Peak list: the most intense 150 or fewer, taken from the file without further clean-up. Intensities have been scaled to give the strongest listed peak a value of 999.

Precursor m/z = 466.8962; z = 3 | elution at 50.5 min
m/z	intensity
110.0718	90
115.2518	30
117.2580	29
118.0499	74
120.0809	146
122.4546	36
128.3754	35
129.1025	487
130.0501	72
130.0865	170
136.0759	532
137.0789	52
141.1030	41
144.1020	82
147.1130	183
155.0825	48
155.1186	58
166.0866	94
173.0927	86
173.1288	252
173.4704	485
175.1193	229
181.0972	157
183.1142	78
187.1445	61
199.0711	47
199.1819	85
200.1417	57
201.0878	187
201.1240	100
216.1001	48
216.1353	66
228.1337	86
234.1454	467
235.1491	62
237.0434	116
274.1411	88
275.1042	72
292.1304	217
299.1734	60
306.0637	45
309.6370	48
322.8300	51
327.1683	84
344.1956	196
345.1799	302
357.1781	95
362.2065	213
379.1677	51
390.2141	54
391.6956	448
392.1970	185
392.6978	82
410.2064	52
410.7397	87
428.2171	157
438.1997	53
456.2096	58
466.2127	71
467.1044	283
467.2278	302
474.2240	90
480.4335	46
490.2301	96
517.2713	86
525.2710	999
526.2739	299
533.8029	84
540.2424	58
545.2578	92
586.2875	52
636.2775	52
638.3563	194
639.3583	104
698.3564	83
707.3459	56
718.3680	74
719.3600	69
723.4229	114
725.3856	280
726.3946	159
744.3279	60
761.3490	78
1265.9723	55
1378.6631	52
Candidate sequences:
  SK(cm)AEAESLYQSK - 75%
Neutral mass: 1397.667 Da
Ions assigned: 129.10: y1-H2O | 130.09: y1-NH3 | 136.08: Y immonium | 137.08: Y immonium 13C | 147.11: y1 | 173.09: b3++ | 173.13: int SL-CO | 183.11: int SL-H2O | 201.09: int AE | 201.12: int SL | 216.10: int QS | 216.14: y2-H2O | 234.15: y2 | 235.15: y2 13C | 274.14: b2 | 292.13: int YQ | 327.17: b3-H2O | 344.20: y3-H2O | 345.18: b3 | 362.21: y3 | 456.21: b4-H2O | 474.22: b4 | 525.27: y4 | 526.27: y4 13C | 545.26: b5 | 638.36: y5 | 639.36: y5 13C | 725.39: y6 | 726.39: y6 13C | 761.35: b7

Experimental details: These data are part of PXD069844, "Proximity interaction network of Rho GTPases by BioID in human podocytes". Species sampled: Homo sapiens. Recorded for this sample: material: immortalized podocytes, streptavidin pulldown; treatment: BioID bait Rac1; genotype: wild type. Proteins were subjected to digestion with trypsin. Acquired on Orbitrap Fusion.